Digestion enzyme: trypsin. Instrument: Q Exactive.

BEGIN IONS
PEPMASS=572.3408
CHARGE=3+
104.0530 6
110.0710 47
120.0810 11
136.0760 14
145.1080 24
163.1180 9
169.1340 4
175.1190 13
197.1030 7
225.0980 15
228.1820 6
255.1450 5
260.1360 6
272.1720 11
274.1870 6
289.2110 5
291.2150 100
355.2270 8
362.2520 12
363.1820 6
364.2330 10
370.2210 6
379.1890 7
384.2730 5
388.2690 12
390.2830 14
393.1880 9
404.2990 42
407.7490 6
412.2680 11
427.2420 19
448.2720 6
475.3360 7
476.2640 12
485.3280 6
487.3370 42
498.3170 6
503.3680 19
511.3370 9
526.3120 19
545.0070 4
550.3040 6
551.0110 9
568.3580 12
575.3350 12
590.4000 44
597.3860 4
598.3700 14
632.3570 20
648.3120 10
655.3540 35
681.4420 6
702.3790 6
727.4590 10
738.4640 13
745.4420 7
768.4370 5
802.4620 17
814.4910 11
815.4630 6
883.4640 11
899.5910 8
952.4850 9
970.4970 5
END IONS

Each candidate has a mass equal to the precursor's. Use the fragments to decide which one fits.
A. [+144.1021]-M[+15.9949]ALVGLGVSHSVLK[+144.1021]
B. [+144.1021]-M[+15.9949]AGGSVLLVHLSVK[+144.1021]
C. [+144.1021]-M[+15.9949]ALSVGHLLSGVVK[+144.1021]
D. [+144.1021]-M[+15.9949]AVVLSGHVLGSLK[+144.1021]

(A)
Matched b and y ions: 14 for A, 6 for B, 4 for C and 3 for D.

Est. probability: 0.99
Ion assignments:
- y1, 291.2150
- immonium H, 110.0710
- y4, 590.4000
- y2, 404.2990
- whole tag, 145.1080
- b5, 632.3570
- y3, 503.3680
- b7, 802.4620
- SH internal, 225.0980
- b7-CH4SO, 738.4640
- b4, 575.3350
- b5-CH4SO, 568.3580
- b3, 476.2640
- b3-CH4SO, 412.2680
- y6, 814.4910
- y5²⁺, 364.2330
- y5, 727.4590
- precursor-CH4SO³⁺, 551.0110
- b4-CH4SO, 511.3370
- y5-H2O²⁺, 355.2270
- SH-CO internal, 197.1030
- b6, 745.4420
- b6-CH4SO, 681.4420
- immonium M, 104.0530
- a3, 448.2720
- y1-NH3, 274.1870
- y6²⁺, 407.7490
- b2, 363.1820